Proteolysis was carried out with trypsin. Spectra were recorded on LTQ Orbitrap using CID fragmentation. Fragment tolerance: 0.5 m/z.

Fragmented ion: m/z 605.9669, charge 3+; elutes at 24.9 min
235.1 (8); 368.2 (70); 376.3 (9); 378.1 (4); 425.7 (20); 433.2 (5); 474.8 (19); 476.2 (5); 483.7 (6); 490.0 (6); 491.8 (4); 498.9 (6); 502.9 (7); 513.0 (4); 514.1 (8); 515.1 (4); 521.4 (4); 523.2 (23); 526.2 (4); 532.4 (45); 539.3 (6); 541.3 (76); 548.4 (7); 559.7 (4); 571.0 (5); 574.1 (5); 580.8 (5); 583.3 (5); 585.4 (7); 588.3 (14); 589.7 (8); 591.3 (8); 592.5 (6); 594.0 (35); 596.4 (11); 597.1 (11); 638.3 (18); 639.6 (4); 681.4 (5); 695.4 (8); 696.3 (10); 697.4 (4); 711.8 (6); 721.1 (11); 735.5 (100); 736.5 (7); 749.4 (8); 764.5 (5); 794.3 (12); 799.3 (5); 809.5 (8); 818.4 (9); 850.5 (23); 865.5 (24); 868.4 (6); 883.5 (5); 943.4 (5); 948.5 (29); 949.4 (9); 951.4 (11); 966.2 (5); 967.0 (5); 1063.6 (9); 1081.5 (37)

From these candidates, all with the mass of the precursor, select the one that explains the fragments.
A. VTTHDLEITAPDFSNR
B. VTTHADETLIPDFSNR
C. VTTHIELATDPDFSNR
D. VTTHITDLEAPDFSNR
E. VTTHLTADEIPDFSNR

C, VTTHIELATDPDFSNR. Matched b and y ions stand at 10 for A, 12 for B, 20 for C, 10 for D and 10 for E.

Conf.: 99%
Identified fragments:
376.3,y3 +SNR
523.2,y4 +F
638.3,y5 +D
735.5,y6 +P
368.2,y6²⁺
850.5,y7 +D
425.7,y7²⁺
951.4,y8 +T
476.2,y8²⁺
681.4,b6
794.3,b7 +L
865.5,b8 +A
433.2,b8²⁺
483.7,b9²⁺ +T
1081.5,b10 +D
541.3,b10²⁺
721.1,b13²⁺ +PDF
764.5,b14²⁺ +S
948.5,b9-H2O
474.8,b9-H2O²⁺
1063.6,b10-H2O
532.4,b10-H2O²⁺
736.5,y6 13C
949.4,b9-H2O 13C